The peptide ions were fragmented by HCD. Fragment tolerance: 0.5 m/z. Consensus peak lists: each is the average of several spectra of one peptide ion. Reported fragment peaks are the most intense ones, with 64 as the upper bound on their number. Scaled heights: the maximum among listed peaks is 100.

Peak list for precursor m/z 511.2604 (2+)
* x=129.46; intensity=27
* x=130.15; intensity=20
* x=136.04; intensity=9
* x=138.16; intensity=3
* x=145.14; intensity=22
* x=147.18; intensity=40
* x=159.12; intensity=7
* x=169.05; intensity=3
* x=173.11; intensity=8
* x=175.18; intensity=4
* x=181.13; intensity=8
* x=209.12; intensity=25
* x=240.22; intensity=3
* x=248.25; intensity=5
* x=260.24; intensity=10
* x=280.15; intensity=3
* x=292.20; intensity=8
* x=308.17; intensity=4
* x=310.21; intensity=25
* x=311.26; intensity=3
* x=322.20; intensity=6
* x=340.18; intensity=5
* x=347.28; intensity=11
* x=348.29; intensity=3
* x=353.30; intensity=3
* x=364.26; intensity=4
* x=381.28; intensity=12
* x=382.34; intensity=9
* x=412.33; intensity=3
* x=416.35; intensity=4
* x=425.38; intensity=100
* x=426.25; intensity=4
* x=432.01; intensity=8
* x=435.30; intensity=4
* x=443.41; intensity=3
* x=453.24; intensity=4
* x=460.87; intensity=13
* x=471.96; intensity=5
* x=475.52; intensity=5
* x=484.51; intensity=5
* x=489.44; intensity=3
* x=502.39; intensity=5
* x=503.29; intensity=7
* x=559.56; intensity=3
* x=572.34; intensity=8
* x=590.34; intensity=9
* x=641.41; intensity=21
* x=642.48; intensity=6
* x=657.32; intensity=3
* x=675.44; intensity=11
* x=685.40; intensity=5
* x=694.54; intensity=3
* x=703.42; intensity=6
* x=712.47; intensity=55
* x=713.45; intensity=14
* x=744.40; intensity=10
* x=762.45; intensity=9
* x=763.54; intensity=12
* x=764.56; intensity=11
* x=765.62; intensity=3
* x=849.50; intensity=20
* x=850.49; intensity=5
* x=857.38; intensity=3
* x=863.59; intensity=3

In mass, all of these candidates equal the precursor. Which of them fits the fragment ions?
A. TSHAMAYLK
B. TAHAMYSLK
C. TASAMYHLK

Answer: B

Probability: 99%
Assignments: 147.18 is y1, 260.24 is y2, 347.28 is y3, 641.41 is y5, 712.47 is y6, 849.50 is y7, 425.38 is y7++, 460.87 is y8++, 173.11 is b2, 310.21 is b3, 381.28 is b4, 675.44 is b6, 762.45 is b7, 130.15 is y1-NH3, 292.20 is b3-H2O, 657.32 is b6-H2O, 744.40 is b7-H2O, 857.38 is b8-H2O, 145.14 is a2, 353.30 is a4, 502.39 is p-H2O++, 136.04 is Imm-Y, 642.48 is y5 isotope, 713.45 is y6 isotope, 850.49 is y7 isotope